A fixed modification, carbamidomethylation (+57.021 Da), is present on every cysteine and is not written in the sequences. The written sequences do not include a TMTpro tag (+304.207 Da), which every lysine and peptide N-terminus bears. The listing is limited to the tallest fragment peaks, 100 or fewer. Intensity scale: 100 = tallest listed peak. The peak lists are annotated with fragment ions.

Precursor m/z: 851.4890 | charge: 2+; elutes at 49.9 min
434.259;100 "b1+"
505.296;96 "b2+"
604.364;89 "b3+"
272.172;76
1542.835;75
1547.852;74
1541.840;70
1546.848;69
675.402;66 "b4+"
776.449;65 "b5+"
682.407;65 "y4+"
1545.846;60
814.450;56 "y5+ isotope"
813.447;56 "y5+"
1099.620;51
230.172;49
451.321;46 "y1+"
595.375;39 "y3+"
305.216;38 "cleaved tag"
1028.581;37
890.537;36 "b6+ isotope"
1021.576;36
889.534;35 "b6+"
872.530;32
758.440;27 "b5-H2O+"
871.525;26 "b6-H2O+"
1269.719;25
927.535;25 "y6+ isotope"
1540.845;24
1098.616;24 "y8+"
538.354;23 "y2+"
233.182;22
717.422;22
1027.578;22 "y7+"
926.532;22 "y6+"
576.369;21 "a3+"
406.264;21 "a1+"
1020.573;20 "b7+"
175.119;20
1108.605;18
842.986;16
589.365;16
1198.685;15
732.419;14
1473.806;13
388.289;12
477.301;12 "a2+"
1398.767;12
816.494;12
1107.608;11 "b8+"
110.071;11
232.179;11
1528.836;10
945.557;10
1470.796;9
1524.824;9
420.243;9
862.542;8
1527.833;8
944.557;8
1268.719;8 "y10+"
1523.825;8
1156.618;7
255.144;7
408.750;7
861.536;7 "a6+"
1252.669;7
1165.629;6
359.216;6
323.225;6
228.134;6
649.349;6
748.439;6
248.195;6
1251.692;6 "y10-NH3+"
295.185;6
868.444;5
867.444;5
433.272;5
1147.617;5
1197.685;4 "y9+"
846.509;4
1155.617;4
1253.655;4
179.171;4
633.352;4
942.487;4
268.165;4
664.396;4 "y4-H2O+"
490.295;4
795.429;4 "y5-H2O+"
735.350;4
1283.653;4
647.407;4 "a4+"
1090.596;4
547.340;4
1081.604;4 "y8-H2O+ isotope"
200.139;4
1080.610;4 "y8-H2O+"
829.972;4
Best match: EAVATIMSGSK
Confidence: secure, 99%
Monoisotopic mass: 1700.9628 Da | Error: +0.4 ppm | Share of listed intensity explained: 49% | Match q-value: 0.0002 | Protein match: Protein regulator of cytokinesis 1 (PRC1, O43663) | Location: 258-268 | Residues whose order the peaks leave open: none

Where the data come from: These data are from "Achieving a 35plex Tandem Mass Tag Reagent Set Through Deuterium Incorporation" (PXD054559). In terms of species, the sample is from Homo sapiens. Protein cleavage by trypsin. Fragmentation: HCD.